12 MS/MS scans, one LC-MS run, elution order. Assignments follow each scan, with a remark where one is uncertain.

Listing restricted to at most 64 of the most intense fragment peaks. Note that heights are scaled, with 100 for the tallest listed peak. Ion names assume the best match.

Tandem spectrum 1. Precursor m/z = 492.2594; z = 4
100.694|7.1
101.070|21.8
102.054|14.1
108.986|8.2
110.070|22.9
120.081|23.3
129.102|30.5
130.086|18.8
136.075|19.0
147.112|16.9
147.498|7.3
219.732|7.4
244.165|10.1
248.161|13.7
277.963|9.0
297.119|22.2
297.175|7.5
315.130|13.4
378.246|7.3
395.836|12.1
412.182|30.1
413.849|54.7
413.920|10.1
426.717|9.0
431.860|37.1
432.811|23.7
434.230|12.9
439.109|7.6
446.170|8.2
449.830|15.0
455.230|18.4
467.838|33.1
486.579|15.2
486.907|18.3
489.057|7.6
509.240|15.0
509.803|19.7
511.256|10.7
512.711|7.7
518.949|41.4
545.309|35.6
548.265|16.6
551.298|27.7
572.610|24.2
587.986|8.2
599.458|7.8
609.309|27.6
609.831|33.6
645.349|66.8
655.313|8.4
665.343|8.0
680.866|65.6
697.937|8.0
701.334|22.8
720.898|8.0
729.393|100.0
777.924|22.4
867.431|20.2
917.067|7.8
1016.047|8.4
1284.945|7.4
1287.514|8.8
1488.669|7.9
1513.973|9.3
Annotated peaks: 147.112 y1 | 545.309 y9^2 | 609.831 y10^2 | 645.349 y11^2 | 680.866 y12^2 | 729.393 y13^2 | 777.924 y14^2 | 518.949 y14^3 | 551.298 y15^3 | 315.130 b3 | 412.182 b4 | 509.240 b5 | 129.102 y1-H2O | 130.086 y1-NH3 | 297.119 b3-H2O | 101.070 imm. Q | 102.054 imm. E
Best candidate: [+42.0106]-GSQPPPAAESQSSLRRQK, probability 90%
Mass error: +2.9 ppm
Bonds covered: 8 of 17
Neutral mass: 1965.008 Da

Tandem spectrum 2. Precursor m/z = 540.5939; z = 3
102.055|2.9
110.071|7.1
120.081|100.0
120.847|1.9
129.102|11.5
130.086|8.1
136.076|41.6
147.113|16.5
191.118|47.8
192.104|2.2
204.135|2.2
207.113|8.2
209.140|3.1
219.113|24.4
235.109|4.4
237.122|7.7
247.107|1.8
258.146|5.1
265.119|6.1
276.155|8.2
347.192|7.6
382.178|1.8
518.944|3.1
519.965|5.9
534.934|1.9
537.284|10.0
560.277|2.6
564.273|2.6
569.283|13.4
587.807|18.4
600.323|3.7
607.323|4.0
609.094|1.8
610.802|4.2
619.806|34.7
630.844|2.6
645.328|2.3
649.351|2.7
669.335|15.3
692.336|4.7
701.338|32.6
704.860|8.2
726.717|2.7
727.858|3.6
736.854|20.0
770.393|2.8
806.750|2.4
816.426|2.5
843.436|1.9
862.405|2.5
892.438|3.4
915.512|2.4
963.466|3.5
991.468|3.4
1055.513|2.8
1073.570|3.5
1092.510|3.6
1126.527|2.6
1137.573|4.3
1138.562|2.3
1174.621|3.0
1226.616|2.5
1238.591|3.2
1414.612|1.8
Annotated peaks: 147.113 y1 | 276.155 y2 | 347.192 y3 | 569.283 y10^2 | 619.806 y11^2 | 701.338 y12^2 | 736.854 y13^2 | 219.113 b2 | 382.178 b3 | 129.102 y1-H2O | 130.086 y1-NH3 | 258.146 y2-H2O | 537.284 y10-CH4SO^2 | 560.277 y10-H2O^2 | 587.807 y11-CH4SO^2 | 610.802 y11-H2O^2 | 669.335 y12-CH4SO^2 | 692.336 y12-H2O^2 | 704.860 y13-CH4SO^2 | 727.858 y13-H2O^2 | 191.118 a2 | 207.113 internal AY-CO | 235.109 internal AY | 237.122 internal YT-CO | 247.107 internal YT-H2O | 265.119 internal YT | 102.055 imm. E | 120.081 imm. F | 136.076 imm. Y
Best candidate: FAYTGTEM[+15.9949]RTVAEK, probability 99%
Mass error: -3.8 ppm
Bonds covered: 7 of 13
Neutral mass: 1618.760 Da

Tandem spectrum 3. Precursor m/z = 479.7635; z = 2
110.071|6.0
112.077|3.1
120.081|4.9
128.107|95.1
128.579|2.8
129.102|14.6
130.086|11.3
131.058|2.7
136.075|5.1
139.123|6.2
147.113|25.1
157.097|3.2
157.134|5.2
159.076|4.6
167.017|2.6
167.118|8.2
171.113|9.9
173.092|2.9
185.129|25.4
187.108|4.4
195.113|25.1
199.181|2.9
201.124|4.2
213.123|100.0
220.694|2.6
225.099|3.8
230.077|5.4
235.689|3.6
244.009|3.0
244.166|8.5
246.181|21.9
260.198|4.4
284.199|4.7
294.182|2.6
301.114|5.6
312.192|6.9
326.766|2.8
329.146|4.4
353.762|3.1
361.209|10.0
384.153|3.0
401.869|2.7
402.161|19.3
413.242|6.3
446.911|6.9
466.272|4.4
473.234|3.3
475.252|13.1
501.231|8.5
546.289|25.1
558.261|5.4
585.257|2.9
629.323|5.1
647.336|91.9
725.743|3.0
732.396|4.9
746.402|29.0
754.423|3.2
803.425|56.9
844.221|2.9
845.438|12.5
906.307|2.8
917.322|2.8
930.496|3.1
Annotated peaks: 147.113 y1 | 246.181 y2 | 361.209 y3 | 475.252 y4 | 546.289 y5 | 647.336 y6 | 746.402 y7 | 803.425 y8 | 213.123 b2 | 312.192 b3 | 413.242 b4 | 129.102 y1-H2O | 130.086 y1-NH3 | 629.323 y6-H2O | 195.113 b2-H2O | 294.182 b3-H2O | 128.107 a1 | 185.129 a2 | 284.199 a3 | 157.097 internal GV | 173.092 internal TA | 201.124 internal VT | 230.077 internal ND | 301.114 internal AND | 329.146 internal NDV | 402.161 internal TAND
Best candidate: [+42.0106]-LGVTANDVK, probability 99%
Mass error: -0.7 ppm
Bonds covered: 8 of 8
Neutral mass: 957.512 Da

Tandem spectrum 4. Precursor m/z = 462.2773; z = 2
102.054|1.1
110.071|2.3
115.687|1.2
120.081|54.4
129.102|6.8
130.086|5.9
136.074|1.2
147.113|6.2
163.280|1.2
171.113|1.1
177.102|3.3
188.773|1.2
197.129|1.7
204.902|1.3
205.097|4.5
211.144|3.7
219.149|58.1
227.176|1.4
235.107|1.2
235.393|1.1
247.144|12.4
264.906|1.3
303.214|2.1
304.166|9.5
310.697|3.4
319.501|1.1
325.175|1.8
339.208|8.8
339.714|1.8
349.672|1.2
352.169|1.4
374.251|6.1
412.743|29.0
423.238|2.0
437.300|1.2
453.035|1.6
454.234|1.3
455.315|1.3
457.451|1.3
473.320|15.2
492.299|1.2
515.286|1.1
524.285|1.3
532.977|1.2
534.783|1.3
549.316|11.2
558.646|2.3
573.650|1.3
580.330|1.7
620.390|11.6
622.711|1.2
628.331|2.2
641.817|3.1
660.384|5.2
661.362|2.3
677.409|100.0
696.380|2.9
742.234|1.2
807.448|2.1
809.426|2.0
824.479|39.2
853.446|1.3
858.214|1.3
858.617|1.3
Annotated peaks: 147.113 y1 | 303.214 y2 | 374.251 y3 | 473.320 y4 | 620.390 y5 | 310.697 y5^2 | 677.409 y6 | 339.208 y6^2 | 824.479 y7 | 412.743 y7^2 | 247.144 b2 | 304.166 b3 | 129.102 y1-H2O | 130.086 y1-NH3 | 660.384 y6-NH3 | 807.448 y7-NH3 | 219.149 a2 | 171.113 internal VA | 177.102 internal FG-CO | 205.097 internal FG | 352.169 internal FGF | 120.081 imm. F
Best candidate: VFGFVARK, probability 99%
Mass error: +1.3 ppm
Bonds covered: 7 of 7
Neutral mass: 922.540 Da

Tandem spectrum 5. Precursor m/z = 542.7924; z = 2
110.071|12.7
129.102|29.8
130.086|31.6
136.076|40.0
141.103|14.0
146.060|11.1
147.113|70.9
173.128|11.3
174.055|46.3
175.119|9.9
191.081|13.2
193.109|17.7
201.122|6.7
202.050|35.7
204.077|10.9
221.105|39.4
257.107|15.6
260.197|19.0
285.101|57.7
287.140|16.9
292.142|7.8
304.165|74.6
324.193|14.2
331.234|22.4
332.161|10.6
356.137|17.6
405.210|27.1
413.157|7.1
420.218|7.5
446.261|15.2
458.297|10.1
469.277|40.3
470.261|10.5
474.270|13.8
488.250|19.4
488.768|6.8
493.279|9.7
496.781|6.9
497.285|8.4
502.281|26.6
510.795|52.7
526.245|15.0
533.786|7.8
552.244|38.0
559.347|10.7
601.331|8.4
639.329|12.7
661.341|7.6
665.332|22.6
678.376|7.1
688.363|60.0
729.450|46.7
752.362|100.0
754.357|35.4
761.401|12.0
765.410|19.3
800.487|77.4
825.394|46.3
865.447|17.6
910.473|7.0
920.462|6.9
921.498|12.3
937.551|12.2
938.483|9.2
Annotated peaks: 147.113 y1 | 260.197 y2 | 331.234 y3 | 446.261 y4 | 559.347 y5 | 729.450 y7 | 800.487 y8 | 937.551 y9 | 469.277 y9^2 | 285.101 b2 | 356.137 b3 | 413.157 b4 | 526.245 b5 | 639.329 b6 | 754.357 b7 | 825.394 b8 | 938.483 b9 | 129.102 y1-H2O | 130.086 y1-NH3 | 221.105 b2-CH4SO | 292.142 b3-CH4SO | 920.462 b9-H2O | 257.107 a2 | 510.795 p-CH4SO^2 | 533.786 p-H2O^2 | 110.071 imm. H
Best candidate: M[+15.9949]HAGLIDAIK, probability 99%
Mass error: -4.1 ppm
Bonds covered: 9 of 9
Neutral mass: 1083.570 Da

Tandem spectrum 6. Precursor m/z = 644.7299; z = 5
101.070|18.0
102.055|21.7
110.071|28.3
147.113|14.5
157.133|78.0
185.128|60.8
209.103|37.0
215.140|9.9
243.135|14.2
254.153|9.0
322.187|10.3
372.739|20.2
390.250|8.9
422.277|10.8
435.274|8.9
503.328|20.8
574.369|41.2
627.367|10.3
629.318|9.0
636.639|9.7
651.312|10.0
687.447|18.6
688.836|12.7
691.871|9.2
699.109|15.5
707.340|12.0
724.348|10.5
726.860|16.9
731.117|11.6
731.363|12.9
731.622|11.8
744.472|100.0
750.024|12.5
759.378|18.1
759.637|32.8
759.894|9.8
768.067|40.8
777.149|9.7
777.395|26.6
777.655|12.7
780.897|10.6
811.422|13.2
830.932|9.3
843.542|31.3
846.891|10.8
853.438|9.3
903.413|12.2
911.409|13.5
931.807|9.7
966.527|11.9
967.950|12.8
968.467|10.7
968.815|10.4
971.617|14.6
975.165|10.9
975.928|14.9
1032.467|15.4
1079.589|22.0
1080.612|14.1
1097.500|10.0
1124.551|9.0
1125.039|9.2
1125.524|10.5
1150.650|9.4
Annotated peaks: 147.113 y1 | 390.250 y3 | 503.328 y4 | 574.369 y5 | 687.447 y6 | 744.472 y7 | 372.739 y7^2 | 843.542 y8 | 422.277 y8^2 | 971.617 y9 | 811.422 y14^2 | 931.807 y25^3 | 185.128 b2 | 707.340 b19^3 | 1125.039 b20^2 | 157.133 a2 | 209.103 internal AH | 215.140 internal IE-CO | 243.135 internal IE | 101.070 imm. Q | 102.055 imm. E | 110.071 imm. H
Best candidate: LAIEAGFHHIDSAHVYNN[+0.9840]EEQVGLAIRSK, probability 45%; else LAIEAGFHHIDSAHVYN[+0.9840]NEEQVGLAIRSK, probability 35%; else LAIEAGFHHIDSAHVYNNEEQ[+0.9840]VGLAIRSK, probability 5%
The doubt is over which residue is modified.
Neutral mass: 3218.613 Da

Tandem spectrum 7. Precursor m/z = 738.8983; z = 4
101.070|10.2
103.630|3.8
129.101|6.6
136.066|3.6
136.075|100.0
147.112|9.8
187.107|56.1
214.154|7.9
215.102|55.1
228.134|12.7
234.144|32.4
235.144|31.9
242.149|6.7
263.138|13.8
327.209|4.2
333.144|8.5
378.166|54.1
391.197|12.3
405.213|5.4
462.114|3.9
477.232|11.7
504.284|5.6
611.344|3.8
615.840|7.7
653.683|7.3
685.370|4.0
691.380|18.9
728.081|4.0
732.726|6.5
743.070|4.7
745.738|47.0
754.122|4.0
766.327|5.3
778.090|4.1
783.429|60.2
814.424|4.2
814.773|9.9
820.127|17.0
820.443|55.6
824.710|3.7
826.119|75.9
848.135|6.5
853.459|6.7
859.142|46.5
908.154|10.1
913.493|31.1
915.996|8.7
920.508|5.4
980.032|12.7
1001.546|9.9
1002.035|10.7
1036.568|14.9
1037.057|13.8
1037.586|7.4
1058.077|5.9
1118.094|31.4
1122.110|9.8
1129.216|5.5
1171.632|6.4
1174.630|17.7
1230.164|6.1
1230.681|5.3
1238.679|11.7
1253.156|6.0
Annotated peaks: 147.112 y1 | 234.144 y2 | 915.996 y17^2 | 980.032 y18^2 | 653.683 y18^3 | 1036.568 y19^2 | 691.380 y19^3 | 1118.094 y20^2 | 745.738 y20^3 | 1174.630 y21^2 | 783.429 y21^3 | 1238.679 y22^2 | 826.119 y22^3 | 859.142 y23^3 | 913.493 y24^3 | 685.370 y24^4 | 215.102 b2 | 378.166 b3 | 477.232 b4 | 129.101 y1-H2O | 1230.164 y22-NH3^2 | 187.107 a2 | 214.154 internal QL-CO | 228.134 internal VQ | 235.144 internal VY-CO | 242.149 internal QL | 263.138 internal VY | 391.197 internal YVQ | 405.213 internal QLY | 504.284 internal YVQL | 101.070 imm. Q | 136.075 imm. Y
Best candidate: DVYVQLYLQHLTARNRPPLPAGTN[+0.9840]SK, probability 45%; else DVYVQLYLQHLTARN[+0.9840]RPPLPAGTNSK, probability 40%
The doubt is over which residue is modified.
Neutral mass: 2951.564 Da

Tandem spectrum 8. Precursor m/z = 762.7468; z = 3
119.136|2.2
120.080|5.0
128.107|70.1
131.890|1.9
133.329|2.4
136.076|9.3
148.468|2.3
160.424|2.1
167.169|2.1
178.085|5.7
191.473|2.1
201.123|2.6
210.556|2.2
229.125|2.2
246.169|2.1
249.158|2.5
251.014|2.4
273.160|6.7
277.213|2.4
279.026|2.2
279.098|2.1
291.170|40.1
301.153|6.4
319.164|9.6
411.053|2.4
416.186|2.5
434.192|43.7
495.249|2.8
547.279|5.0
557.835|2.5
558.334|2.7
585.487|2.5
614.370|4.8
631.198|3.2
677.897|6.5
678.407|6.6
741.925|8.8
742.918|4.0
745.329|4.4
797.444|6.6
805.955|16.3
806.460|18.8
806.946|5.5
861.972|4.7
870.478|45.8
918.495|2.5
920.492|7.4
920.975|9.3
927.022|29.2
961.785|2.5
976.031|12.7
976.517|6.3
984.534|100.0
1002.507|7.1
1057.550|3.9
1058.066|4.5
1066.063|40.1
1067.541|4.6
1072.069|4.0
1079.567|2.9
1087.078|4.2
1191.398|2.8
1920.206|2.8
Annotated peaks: 677.897 y11^2 | 741.925 y12^2 | 805.955 y13^2 | 870.478 y14^2 | 927.022 y15^2 | 984.534 y16^2 | 1066.063 y17^2 | 319.164 b2 | 434.192 b3 | 547.279 b4 | 797.444 y13-NH3^2 | 861.972 y14-NH3^2 | 1057.550 y17-NH3^2 | 301.153 b2-H2O | 416.186 b3-H2O | 128.107 a1 | 291.170 a2 | 279.098 internal YD | 136.076 imm. Y | 806.460 y13^2 13C
Best candidate: [+42.0106]-LYDIEQQQIRNALENIRK, probability 90%
Mass error: +2.5 ppm
Bonds covered: 7 of 17
Neutral mass: 2285.219 Da

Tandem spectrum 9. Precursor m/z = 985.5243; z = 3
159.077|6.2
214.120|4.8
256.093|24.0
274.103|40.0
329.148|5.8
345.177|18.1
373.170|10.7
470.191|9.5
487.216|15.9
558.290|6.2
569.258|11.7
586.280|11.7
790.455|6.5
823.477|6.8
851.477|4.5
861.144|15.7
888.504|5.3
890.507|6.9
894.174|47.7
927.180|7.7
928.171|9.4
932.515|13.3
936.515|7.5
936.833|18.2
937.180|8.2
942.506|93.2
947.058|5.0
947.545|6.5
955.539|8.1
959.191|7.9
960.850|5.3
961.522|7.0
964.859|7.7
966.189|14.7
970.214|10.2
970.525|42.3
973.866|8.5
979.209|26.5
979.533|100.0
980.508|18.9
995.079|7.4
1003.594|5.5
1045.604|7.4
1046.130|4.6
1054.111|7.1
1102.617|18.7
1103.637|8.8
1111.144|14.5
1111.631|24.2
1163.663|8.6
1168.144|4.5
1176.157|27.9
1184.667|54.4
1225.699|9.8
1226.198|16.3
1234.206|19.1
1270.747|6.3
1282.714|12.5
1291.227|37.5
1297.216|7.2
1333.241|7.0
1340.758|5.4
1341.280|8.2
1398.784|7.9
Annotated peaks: 890.507 y14^2 | 947.058 y15^2 | 1003.594 y16^2 | 1054.111 y17^2 | 1111.144 y18^2 | 1184.667 y19^2 | 1234.206 y20^2 | 1291.227 y21^2 | 1340.758 y22^2 | 894.174 y22^3 | 932.515 y23^3 | 159.077 b2 | 274.103 b3 | 373.170 b4 | 487.216 b5 | 586.280 b6 | 995.079 y16-NH3^2 | 1045.604 y17-NH3^2 | 1102.617 y18-NH3^2 | 1176.157 y19-NH3^2 | 1225.699 y20-NH3^2 | 1282.714 y21-NH3^2 | 256.093 b3-H2O | 470.191 b5-NH3 | 569.258 b6-NH3 | 345.177 a4 | 558.290 a6 | 979.209 p-H2O^3 | 979.533 p-NH3^3 | 214.120 internal VN | 329.148 internal DVN | 1226.198 y20-NH3^2 13C
Best candidate: GTDVNVFNTILTTRSYPQLRRVFQK picked at isotope +1, probability 90%
Bonds covered: 10 of 24
Neutral mass: 2953.551 Da (M+1 peak)

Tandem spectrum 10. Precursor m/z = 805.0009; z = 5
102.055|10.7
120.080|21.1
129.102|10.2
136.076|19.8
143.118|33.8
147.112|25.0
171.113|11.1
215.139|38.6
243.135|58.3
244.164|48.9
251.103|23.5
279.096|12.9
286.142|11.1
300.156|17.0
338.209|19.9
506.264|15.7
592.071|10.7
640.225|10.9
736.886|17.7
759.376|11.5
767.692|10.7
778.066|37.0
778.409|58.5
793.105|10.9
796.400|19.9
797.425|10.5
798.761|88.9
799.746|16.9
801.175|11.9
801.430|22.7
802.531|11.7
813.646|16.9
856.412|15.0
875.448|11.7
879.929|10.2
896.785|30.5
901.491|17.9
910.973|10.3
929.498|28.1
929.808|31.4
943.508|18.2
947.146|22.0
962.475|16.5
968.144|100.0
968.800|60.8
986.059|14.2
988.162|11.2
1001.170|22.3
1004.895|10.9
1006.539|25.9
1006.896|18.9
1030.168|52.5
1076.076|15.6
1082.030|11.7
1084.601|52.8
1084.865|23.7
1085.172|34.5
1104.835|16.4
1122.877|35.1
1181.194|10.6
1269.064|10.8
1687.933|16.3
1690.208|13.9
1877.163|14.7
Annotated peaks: 147.112 y1 | 896.785 y23^3 | 929.808 y24^3 | 968.144 y25^3 | 1001.170 y26^3 | 1030.168 y27^3 | 1122.877 y29^3 | 243.135 b2 | 129.102 y1-H2O | 338.209 b3-H2O | 102.055 a1 | 215.139 a2 | 286.142 internal GLD | 300.156 internal LEG | 120.080 imm. F | 136.076 imm. Y
Best candidate: ELLEGLDYSVDVEENLTARDM[+15.9949]ESALRAFATRPEHK, probability 60%
Neutral mass: 4019.968 Da

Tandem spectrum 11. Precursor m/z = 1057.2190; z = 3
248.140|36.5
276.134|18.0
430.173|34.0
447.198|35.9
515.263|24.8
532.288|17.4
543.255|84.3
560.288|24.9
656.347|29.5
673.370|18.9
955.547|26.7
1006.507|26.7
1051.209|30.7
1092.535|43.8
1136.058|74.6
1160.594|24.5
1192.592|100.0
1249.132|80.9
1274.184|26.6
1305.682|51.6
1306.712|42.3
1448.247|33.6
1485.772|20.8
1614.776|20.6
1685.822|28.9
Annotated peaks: 1614.776 y15 | 1685.822 y16 | 1006.507 y19^2 | 1092.535 y21^2 | 1136.058 y22^2 | 1192.592 y23^2 | 1249.132 y24^2 | 1305.682 y25^2 | 276.134 b2 | 447.198 b4 | 560.288 b5 | 673.370 b6 | 1160.594 y23-CH4SO^2 | 430.173 b4-NH3 | 543.255 b5-NH3 | 656.347 b6-NH3 | 248.140 a2 | 532.288 a5 | 1051.209 p-H2O^3
Best candidate: QFGNILILSGDVNLAESDLAYTRAIM[+15.9949]GSGK, probability 90%
Mass error: +7.1 ppm
Bonds covered: 10 of 29
Neutral mass: 3168.635 Da

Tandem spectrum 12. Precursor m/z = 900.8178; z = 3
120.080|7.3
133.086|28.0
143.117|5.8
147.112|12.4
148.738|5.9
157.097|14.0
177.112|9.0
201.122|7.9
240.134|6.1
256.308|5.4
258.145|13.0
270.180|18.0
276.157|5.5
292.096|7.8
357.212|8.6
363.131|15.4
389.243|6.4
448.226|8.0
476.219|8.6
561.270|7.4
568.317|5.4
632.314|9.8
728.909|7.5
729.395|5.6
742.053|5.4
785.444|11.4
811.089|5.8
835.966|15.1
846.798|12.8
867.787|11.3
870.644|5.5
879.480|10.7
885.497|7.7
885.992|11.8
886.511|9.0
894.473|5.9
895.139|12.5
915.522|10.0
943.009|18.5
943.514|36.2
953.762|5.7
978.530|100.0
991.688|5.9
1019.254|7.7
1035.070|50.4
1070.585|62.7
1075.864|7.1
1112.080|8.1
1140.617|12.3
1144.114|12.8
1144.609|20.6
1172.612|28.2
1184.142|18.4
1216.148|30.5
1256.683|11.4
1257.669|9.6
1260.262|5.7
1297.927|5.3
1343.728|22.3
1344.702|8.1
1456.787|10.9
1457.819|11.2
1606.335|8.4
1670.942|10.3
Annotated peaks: 147.112 y1 | 276.157 y2 | 389.243 y3 | 915.522 y8 | 1256.683 y11 | 1343.728 y12 | 1456.787 y13 | 728.909 y13^2 | 785.444 y14^2 | 1670.942 y15 | 835.966 y15^2 | 885.497 y16^2 | 943.009 y17^2 | 978.530 y18^2 | 1035.070 y19^2 | 1070.585 y20^2 | 1144.114 y21^2 | 1172.612 y22^2 | 1216.148 y23^2 | 811.089 y23^3 | 157.097 b2 | 270.180 b3 | 357.212 b4 | 561.270 b6 | 632.314 b7 | 258.145 y2-H2O | 1140.617 y22-CH4SO^2 | 1184.142 y23-CH4SO^2 | 879.480 p-CH4SO^3 | 895.139 p-NH3^3 | 201.122 internal LS | 292.096 internal SGM[+15.9949] | 363.131 internal SGM[+15.9949]A | 120.080 imm. F | 885.992 y16^2 13C | 943.514 y17^2 13C | 1144.609 y21^2 13C
Best candidate: VGLSGM[+15.9949]AIADVTLLSGFHALRADLEK, probability 99%
Mass error: -0.0 ppm
Bonds covered: 18 of 25
Neutral mass: 2699.432 Da

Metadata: The sample is from Homo sapiens. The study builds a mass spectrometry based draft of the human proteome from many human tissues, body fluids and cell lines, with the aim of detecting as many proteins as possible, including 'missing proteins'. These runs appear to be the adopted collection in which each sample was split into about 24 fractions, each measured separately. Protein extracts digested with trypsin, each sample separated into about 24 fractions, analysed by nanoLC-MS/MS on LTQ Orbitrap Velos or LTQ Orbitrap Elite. Proteins were cut into peptides with trypsin. Note that fragmentation was by HCD.